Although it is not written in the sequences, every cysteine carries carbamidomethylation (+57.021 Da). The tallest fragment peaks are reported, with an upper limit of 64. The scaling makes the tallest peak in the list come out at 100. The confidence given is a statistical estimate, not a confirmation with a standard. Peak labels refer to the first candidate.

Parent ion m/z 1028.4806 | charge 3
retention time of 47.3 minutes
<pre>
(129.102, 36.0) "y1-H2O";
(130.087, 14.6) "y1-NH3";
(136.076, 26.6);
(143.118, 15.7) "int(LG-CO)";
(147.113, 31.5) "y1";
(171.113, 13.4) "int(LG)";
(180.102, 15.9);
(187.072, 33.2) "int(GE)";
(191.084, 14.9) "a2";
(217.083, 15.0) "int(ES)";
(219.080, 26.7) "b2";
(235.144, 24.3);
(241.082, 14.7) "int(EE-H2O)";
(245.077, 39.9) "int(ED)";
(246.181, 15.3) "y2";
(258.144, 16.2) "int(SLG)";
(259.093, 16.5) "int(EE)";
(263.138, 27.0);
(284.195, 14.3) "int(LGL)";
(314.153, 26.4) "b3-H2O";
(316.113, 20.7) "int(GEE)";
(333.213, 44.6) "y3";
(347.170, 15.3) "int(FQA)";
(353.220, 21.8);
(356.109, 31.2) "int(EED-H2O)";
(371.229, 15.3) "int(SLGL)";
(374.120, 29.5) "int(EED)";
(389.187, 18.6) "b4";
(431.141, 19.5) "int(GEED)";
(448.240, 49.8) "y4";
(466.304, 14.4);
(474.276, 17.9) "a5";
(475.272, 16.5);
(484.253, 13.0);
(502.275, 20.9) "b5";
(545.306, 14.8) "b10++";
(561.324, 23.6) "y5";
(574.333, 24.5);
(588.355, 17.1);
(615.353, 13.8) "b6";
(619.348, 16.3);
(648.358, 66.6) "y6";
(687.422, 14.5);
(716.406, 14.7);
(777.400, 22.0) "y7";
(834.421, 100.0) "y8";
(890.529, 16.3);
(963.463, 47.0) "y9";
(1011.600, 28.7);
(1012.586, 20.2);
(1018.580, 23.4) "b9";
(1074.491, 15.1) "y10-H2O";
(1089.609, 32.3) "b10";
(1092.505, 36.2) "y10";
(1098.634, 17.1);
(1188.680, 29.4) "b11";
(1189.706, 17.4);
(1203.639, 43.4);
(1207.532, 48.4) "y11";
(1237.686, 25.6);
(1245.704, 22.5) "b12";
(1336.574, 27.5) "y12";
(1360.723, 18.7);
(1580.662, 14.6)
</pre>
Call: MSLGLLKFQAVGEEDEEDEEGESLDSVK
ID confidence: 99%
Monoisotopic mass: 3082.4176 Da
Share of listed intensity explained: 72%
Measured neutral mass: 3082.420 Da
Order taken from the database: M1-S2, L3-G4, K7-Q9, E13-E16

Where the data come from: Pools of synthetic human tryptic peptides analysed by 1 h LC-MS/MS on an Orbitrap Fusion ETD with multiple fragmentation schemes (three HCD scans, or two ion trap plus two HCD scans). Sample details: run type: standard. Precursor fragmentation: HCD. Source: synthetic peptides.